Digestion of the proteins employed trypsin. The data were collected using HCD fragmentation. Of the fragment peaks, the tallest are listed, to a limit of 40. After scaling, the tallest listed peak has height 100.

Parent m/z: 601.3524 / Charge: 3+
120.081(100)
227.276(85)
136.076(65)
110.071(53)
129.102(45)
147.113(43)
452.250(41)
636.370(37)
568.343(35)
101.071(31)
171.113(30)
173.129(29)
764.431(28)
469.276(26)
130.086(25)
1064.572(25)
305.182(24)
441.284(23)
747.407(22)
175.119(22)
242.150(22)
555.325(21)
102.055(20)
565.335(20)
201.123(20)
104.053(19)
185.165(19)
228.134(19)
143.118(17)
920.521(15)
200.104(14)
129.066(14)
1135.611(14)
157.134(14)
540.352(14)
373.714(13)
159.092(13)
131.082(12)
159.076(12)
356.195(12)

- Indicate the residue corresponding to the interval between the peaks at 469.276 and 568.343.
  A residue mass of 99.068, that of valine (V), matches the observed gap of 99.067.

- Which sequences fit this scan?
  LGAAGVVVAGSGVQAIFGTK
Probability: 0.90

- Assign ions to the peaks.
    101.071 immonium Q
  120.081 immonium F
  129.066 int. GA
  129.102 y1-18
  130.086 y1-17
  131.082 int. GT-28
  143.118 a2
  147.113 y1
  159.076 int. GT
  171.113 b2
  200.104 int. QA
  228.134 int. VQ
  242.150 b3
  305.182 y3
  356.195 int. GVQA
  373.714 y7-18^2+
  441.284 a6
  452.250 y4
  469.276 b6
  540.352 a7
  565.335 y5
  568.343 b7
  636.370 y6
  747.407 y7-17
  764.431 y7
  920.521 y9
  1064.572 y11
  1135.611 y12

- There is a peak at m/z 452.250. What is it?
  The ion at m/z 452.250 is y4, corresponding to the last 4 residues (FGTK), charge 1+.

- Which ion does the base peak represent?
  The ion at m/z 120.081 is immonium F, corresponding to the immonium ion of phenylalanine.

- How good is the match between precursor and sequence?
  With a calculated m/z of 601.3439, the error comes to +14.2 ppm.